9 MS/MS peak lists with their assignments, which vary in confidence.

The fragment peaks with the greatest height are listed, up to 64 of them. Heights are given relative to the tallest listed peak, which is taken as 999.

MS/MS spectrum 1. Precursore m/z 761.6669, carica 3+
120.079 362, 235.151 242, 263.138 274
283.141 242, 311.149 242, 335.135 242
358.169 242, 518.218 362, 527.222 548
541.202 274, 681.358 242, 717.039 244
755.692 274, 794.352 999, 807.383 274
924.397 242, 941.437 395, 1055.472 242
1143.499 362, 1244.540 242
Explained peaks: 794.352 is y_7; 941.437 is y_8; 1143.499 is y_10; 1244.540 is y_11; 924.397 is y_8-NH3; 807.383 is b_8-H2O; 263.138 is int(YV); 120.079 is F immonium
Potential peptides:
1. EGAASFYVVDTSDFGNSGNW(kyn)R | very low

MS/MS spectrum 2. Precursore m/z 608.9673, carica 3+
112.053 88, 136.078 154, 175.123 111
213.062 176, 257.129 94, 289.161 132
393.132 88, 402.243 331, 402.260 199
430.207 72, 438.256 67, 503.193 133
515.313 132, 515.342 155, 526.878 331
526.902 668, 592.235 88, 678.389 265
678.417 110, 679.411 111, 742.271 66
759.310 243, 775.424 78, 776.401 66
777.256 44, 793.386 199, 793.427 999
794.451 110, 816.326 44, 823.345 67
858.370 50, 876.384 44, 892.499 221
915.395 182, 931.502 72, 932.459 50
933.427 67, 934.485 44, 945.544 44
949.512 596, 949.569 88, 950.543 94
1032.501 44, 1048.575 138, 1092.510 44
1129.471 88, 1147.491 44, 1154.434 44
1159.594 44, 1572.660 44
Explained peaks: 289.161 is y_2; 402.243 is y_3; 678.389 is y_5; 793.427 is y_6; 892.499 is y_7; 949.512 is y_8; 1048.575 is y_9; 592.235 is b_6; 876.384 is b_9; 1147.491 is b_12; 775.424 is y_6-H2O; 776.401 is y_6-NH3; 931.502 is y_8-H2O; 1159.594 is y_10-NH3; 503.193 is b_5-H2O; 759.310 is b_8-H2O; 858.370 is b_9-H2O; 915.395 is b_10-H2O; 1129.471 is b_12-H2O; 136.078 is Y immonium
Potential peptides:
1. DSW(kyn)GAAGQVGVDYLINR | fairly high
Calculated mass: 1823.8802 Da
Intensity explained: 53%

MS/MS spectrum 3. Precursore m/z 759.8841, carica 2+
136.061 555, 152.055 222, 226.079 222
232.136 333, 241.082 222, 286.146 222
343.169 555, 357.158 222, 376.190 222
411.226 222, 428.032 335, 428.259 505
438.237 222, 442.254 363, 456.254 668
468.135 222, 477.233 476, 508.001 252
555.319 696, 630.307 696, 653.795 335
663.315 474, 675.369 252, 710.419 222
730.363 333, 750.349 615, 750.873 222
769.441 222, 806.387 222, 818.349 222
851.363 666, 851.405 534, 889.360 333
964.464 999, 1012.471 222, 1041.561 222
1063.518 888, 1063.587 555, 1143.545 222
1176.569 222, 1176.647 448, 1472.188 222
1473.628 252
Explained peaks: 376.190 is y_3; 477.233 is y_4; 851.363 is y_8; 964.464 is y_9; 1063.518 is y_10; 343.169 is b_4; 456.254 is b_5; 555.319 is b_6; 769.441 is b_8; 226.079 is b_3-H2O; 438.237 is b_5-H2O; 750.873 is precursor-H2O^2
Potential peptides:
1. GADVLVLTSGQ(deam)TDNK | very low

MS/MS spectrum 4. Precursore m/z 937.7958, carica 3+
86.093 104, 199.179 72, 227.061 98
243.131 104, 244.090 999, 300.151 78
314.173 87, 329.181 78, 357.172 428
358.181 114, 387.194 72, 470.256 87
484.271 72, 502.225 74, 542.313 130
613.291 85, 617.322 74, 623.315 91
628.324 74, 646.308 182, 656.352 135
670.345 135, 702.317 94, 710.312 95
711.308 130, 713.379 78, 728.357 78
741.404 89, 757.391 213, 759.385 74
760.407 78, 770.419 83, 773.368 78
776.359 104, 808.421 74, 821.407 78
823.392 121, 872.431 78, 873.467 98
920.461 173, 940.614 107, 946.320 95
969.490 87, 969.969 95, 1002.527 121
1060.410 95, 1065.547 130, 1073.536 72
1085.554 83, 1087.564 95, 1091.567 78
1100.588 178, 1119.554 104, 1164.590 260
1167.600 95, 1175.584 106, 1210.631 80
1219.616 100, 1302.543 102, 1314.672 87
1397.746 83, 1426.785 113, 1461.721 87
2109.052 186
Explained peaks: 969.969 is y_16^2; 243.131 is b_2; 314.173 is b_3; 628.324 is b_7; 759.385 is b_8; 1175.584 is b_12; 86.093 is L/I immonium
Potential peptides:
1. ELAASGVMLTSDENVVRVEMNVQYR as its M+1 isotope | very low
2. ELAASGVMLTSDENVVRVEMN(deam)VQYR | very low
3. ELAASGVMLTSDEN(deam)VVRVEMNVQYR | very low
A deamidated peptide is hard to tell from a heavier isotope of the unmodified one.

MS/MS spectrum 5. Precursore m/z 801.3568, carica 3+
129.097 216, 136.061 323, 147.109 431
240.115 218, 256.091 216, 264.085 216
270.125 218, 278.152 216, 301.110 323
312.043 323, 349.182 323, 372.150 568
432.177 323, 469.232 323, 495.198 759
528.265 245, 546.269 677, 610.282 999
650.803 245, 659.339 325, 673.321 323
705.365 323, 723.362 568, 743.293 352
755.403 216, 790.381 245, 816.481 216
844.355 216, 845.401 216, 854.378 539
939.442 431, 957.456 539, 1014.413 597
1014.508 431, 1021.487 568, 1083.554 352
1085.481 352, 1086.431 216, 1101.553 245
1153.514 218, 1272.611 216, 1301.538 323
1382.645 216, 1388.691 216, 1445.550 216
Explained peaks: 147.109 is y_1; 278.152 is y_2; 349.182 is y_3; 723.362 is y_7; 854.378 is y_8; 1014.413 is y_9; 1085.481 is y_10; 1301.538 is y_12; 301.110 is b_3; 372.150 is b_4; 957.456 is b_10; 546.269 is y_6-CH4SO; 939.442 is b_10-H2O
Potential peptides:
1. N(deam)GQAVGTNTIGSSEAC(cam)MLGGM(ox)AMK | low
2. N(deam)GQAVGTNTIGSSEAC(cam)M(ox)LGGMAMK | low
Localization is not certain.

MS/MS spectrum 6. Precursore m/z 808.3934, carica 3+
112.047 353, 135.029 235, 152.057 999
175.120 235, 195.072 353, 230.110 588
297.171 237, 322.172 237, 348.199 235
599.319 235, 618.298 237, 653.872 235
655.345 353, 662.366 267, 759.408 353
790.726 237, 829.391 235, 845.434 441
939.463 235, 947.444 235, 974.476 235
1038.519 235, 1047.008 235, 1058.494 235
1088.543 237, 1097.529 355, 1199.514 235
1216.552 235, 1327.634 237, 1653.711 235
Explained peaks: 175.120 is y_1; 618.298 is y_5; 845.434 is y_7; 1216.552 is y_10; 1047.008 is y_17^2; 1097.529 is y_18^2; 230.110 is b_2; 829.391 is b_7; 1088.543 is y_18-H2O^2; 939.463 is b_8-H2O
Potential peptides:
1. TQTQ(deam)LQQQHLENQINNNSQR | very low
2. TQTQLQQQ(deam)HLENQINNNSQR | very low
3. TQTQLQQ(deam)QHLENQINNNSQR | very low
4. TQTQLQ(deam)QQHLENQINNNSQR | very low
Localization is not certain.

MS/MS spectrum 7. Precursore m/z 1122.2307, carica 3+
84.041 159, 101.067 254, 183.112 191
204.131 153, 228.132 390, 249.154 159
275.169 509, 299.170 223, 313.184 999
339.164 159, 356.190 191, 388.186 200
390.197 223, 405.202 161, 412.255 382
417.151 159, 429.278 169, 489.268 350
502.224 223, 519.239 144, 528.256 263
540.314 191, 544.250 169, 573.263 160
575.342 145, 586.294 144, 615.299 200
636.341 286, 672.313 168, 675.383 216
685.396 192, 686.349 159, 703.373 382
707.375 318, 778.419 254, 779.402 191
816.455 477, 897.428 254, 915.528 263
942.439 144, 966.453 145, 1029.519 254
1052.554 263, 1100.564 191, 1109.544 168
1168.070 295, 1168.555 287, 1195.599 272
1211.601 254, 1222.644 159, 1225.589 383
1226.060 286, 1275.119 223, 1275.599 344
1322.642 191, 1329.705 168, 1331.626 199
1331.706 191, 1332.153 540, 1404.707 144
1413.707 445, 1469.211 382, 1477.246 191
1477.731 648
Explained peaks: 204.131 is y_2; 275.169 is y_3; 390.197 is y_4; 489.268 is y_5; 636.341 is y_6; 707.375 is y_7; 778.419 is y_8; 1029.519 is y_11; 1100.564 is y_12; 1168.070 is y_23^2; 1225.589 is y_24^2; 1275.119 is y_25^2; 1331.626 is y_26^2; 313.184 is b_3; 412.255 is b_4; 540.314 is b_5; 703.373 is b_6; 816.455 is b_7; 915.528 is b_8; 1329.705 is b_12; 1211.601 is y_13-NH3; 1322.642 is y_26-H2O^2; 686.349 is b_6-NH3; 675.383 is a_6; 228.132 is int(QV); 299.170 is int(AQV); 356.190 is int(QVQ)
Potential peptides:
1. IAQVQYLVDGLEEIGVVC(cam)QQAGGHAAFVDAGK with a sodium ion in place of a proton (+21.982 Da); the site is not settled | fairly high

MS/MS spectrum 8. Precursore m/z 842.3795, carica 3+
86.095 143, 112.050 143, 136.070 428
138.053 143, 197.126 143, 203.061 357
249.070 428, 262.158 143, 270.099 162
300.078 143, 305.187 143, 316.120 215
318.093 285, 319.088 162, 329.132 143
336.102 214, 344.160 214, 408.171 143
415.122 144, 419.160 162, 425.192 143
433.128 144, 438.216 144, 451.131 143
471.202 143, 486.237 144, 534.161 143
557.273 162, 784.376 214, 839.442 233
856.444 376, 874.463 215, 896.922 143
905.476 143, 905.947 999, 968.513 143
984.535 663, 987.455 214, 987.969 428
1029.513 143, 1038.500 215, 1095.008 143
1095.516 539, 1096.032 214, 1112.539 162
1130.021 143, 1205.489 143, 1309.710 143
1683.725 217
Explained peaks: 249.070 is y_2; 336.102 is y_3; 451.131 is y_4; 856.444 is b_8; 984.535 is b_9; 1309.710 is b_12; 905.947 is b_17^2; 987.455 is b_18^2; 1095.516 is b_20^2; 318.093 is y_3-H2O; 433.128 is y_4-H2O; 534.161 is y_5-H2O; 896.922 is b_17-H2O^2; 1130.021 is b_21-H2O^2; 86.095 is L/I immonium
Potential peptides:
1. RFHTLSGGKPQ(deam)VEGAEDYTDSDD | medium

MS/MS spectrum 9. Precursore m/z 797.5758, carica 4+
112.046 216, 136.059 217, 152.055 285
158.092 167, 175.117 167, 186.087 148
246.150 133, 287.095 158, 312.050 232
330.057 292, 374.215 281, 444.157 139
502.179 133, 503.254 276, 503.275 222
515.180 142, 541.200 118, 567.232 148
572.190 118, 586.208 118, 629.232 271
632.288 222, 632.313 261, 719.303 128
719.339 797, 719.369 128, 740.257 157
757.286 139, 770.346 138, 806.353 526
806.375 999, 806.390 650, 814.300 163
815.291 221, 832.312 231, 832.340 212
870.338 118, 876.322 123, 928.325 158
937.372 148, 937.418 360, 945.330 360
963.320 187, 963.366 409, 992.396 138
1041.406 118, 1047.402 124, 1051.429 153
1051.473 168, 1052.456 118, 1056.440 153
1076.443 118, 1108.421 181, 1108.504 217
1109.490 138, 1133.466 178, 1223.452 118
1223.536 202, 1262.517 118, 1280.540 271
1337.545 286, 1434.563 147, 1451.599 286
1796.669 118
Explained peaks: 175.117 is y_1; 374.215 is y_3; 503.254 is y_4; 632.288 is y_5; 719.339 is y_6; 806.375 is y_7; 937.418 is y_8; 1051.429 is y_9; 1280.540 is y_12; 1337.545 is y_13; 1451.599 is y_14; 992.396 is y_20^2; 1056.440 is y_22^2; 186.087 is b_2; 502.179 is b_5; 832.312 is b_9; 963.366 is b_10; 1076.443 is b_11; 1133.466 is b_12; 1262.517 is y_12-H2O; 1434.563 is y_14-NH3; 876.322 is y_17-NH3^2; 1047.402 is y_22-H2O^2; 541.200 is b_6-H2O; 629.232 is b_7-NH3; 757.286 is b_8-H2O; 814.300 is b_9-H2O; 815.291 is b_9-NH3; 945.330 is b_10-H2O; 158.092 is a_2
Potential peptides:
1. NASNDGSEGMLGAGTGMDANGGN(deam)GNMSSEEQAR | medium
2. NASNDGSEGMLGAGTGMDANGGNGN(deam)MSSEEQAR | very low
Localization is not certain.

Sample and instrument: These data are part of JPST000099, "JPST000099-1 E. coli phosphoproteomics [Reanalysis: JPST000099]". Species: Escherichia coli. The digestion used trypsin. Recorded on TripleTOF 5600.